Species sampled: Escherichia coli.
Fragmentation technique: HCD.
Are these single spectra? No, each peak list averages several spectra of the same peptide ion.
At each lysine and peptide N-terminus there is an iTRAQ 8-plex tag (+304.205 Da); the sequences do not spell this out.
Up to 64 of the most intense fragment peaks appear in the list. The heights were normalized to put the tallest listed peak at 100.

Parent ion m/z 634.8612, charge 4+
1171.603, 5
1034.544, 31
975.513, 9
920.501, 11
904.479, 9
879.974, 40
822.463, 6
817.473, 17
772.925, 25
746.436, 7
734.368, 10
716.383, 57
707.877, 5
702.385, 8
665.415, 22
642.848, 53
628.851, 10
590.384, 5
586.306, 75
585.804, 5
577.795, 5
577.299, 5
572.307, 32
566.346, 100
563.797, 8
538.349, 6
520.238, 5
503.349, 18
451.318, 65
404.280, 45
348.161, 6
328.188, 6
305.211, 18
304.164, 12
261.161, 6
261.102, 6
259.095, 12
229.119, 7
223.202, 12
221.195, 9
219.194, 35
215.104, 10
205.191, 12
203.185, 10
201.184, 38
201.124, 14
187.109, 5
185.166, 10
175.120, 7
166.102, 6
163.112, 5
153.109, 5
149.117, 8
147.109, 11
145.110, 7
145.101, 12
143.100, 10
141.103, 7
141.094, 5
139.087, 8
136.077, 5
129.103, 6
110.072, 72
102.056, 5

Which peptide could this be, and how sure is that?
{"VVSGGTDNHLFLVDLVDK": 0.99}

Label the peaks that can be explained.
m/z 110.072: imm(H)
m/z 187.109: VS internal
m/z 201.124: DL-CO internal
m/z 215.104: VD internal
m/z 229.119: DL internal
m/z 261.161: LF internal
m/z 305.211: whole tag
m/z 328.188: LVD internal
m/z 404.280: b1
m/z 451.318: y1
m/z 503.349: b2
m/z 566.346: y2
m/z 577.299: b9-H2O 2+
m/z 577.795: b9-NH3 2+
m/z 586.306: b9 2+
m/z 590.384: b3
m/z 642.848: b10 2+
m/z 665.415: y3
m/z 716.383: b11 2+
m/z 772.925: b12 2+
m/z 822.463: b13 2+
m/z 879.974: b14 2+
m/z 920.501: b7
m/z 1034.544: b8
m/z 1171.603: b9

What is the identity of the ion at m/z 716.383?
m/z 716.383 is b11 2+: the first 11 residues (VVSGGTDNHLF), charge 2+.